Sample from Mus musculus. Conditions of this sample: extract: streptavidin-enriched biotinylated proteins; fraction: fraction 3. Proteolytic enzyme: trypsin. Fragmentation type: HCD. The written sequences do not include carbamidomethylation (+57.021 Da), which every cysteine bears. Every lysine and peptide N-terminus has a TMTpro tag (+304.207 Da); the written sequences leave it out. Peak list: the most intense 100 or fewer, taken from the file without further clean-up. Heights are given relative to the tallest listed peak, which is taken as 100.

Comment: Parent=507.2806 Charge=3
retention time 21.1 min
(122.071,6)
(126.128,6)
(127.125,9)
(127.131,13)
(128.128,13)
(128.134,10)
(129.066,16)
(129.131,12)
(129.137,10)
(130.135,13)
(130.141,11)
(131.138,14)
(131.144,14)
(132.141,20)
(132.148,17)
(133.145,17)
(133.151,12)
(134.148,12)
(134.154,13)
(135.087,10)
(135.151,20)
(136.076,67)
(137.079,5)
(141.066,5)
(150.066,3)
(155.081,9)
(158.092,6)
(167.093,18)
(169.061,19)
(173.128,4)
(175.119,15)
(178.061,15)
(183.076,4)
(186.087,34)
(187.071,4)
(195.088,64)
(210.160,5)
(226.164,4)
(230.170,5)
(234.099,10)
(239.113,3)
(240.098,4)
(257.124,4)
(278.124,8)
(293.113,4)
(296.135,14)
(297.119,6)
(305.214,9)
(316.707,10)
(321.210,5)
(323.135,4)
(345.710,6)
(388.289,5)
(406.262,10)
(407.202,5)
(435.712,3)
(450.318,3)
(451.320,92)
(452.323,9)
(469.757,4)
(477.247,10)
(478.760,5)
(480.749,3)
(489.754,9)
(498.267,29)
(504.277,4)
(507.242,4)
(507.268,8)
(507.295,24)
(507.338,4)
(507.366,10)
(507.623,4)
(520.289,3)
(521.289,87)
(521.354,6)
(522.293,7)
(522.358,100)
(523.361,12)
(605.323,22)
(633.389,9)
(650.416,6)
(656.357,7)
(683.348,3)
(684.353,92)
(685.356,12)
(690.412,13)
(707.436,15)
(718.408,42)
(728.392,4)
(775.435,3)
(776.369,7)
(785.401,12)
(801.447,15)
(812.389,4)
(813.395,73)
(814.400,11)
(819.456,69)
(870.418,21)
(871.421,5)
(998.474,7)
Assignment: TDYEGQAK - 99%
Modified residues: only the fixed ones
Calculated monoisotopic mass: 1518.8175 Da
Explained intensity: 69%
Protein: Acylglycerol kinase, mitochondrial (Agk, Q9ESW4)
Organism: Mus musculus
Observed mass: 1518.820 Da
Fragment annotation: 126.128 is reporter ion, 127.125 is reporter ion, 127.131 is reporter ion, 128.128 is reporter ion, 128.134 is reporter ion, 129.131 is reporter ion, 129.137 is reporter ion, 130.135 is reporter ion, 130.141 is reporter ion, 131.138 is reporter ion, 131.144 is reporter ion, 132.141 is reporter ion, 132.148 is reporter ion, 133.145 is reporter ion, 133.151 is reporter ion, 134.148 is reporter ion, 134.154 is reporter ion, 135.151 is reporter ion, 136.076 is imm. Y, 137.079 is imm. Y M+1, 158.092 is internal-GQ-CO, 169.061 is internal-EG-H2O, 186.087 is internal-GQ, 187.071 is internal-EG, 226.164 is y1^2, 257.124 is internal-GQA, 293.113 is internal-YE, 305.214 is cleaved tag, 345.710 is y4-NH3^2, 406.262 is b1, 451.320 is y1, 452.323 is y1 M+1, 521.289 is b2, 522.293 is b2 M+1, 522.358 is y2, 523.361 is y2 M+1, 633.389 is y3-NH3, 650.416 is y3, 656.357 is a3, 684.353 is b3, 685.356 is b3 M+1, 690.412 is y4-NH3, 707.436 is y4, 785.401 is a4, 813.395 is b4, 814.400 is b4 M+1, 819.456 is y5-NH3, 870.418 is b5, 871.421 is b5 M+1, 998.474 is b6